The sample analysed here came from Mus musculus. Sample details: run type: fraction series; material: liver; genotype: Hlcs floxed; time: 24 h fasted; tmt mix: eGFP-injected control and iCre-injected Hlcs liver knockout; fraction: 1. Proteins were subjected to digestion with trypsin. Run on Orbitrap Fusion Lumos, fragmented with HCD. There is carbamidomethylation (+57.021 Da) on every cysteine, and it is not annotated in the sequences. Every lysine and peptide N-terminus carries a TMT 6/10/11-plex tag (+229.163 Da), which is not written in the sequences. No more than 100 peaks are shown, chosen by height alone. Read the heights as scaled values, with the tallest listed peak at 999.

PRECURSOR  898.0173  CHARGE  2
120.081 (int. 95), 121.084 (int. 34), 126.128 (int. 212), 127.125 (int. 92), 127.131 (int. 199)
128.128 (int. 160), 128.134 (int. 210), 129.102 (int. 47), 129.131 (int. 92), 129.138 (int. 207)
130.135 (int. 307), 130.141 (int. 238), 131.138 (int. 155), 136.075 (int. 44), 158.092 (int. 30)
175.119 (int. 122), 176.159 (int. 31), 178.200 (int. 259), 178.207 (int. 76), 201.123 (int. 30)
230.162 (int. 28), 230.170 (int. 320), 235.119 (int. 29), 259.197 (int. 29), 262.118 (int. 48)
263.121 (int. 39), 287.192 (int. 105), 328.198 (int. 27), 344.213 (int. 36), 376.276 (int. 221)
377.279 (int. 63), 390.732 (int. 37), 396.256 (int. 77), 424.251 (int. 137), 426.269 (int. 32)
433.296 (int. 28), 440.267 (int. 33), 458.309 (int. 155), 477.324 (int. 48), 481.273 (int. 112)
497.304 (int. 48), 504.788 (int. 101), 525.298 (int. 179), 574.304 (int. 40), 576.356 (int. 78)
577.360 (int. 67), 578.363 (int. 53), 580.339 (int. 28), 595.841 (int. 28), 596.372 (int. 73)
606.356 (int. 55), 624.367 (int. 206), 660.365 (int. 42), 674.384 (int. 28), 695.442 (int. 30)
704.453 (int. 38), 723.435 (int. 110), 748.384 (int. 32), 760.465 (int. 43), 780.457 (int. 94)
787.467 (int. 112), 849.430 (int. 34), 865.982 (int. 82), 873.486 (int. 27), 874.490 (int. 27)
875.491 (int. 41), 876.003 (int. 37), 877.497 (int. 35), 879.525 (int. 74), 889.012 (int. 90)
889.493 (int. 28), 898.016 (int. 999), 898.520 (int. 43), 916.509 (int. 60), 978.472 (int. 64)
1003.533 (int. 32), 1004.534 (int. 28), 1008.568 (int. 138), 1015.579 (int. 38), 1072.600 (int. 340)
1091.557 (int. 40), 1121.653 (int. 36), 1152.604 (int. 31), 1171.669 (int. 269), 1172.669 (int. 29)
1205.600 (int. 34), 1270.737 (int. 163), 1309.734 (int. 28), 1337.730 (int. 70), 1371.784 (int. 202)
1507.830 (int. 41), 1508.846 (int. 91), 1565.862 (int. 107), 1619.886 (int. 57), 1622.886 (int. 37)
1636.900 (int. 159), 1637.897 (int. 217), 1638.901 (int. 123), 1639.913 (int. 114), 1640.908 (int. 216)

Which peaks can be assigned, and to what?
y1 +R (175.119), y4 +IGI (458.309), y6 +SE (674.384), y7 +I (787.467), y8 +E (916.509), y9 +V (1015.579), y10 +G (1072.600), y11 +V (1171.669), y12 +V (1270.737), y13 +T (1371.784), y14 +H (1508.846), b1 +G (287.192), b2 +H (424.251), b3 +T (525.298), b4 +V (624.367), b5 +V (723.435), b6 +G (780.457), b7 +V (879.525), b7(2+) (440.267), b8 +E (1008.568), b8(2+) (504.788), b9 +I (1121.653), b11 +SE (1337.730), b13 +IG (1507.830), y1-NH3 (158.092), y3-NH3 (328.198), b4-H2O (606.356), b10-H2O(2+) (595.841), b11-H2O(2+) (660.365), a1 (259.197), a2 (396.256), a3 (497.304), a4 (596.372), a5 (695.442), a11 (1309.734), parent-H2O(2+) (889.012), parent(2+) (898.016), int TV (201.123), intact tag (230.170), tag reporter (126.128), tag reporter (127.125), tag reporter (127.131), tag reporter (128.128), tag reporter (128.134), tag reporter (129.131), tag reporter (129.138), tag reporter (130.135), tag reporter (130.141), tag reporter (131.138), parent(2+) 13C (898.520), y11 13C (1172.669)

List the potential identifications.
GHTVVGVEISEIGIR (confidence 99%)

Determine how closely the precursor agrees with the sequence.
With a calculated m/z of 898.0174, the error comes to -0.1 ppm.

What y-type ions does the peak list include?
y1, y4, y6, y7, y8, y9, y10, y11, y12, y13 and y14.

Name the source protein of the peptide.
Thiopurine S-methyltransferase (Tpmt, O55060), residues 78 to 92.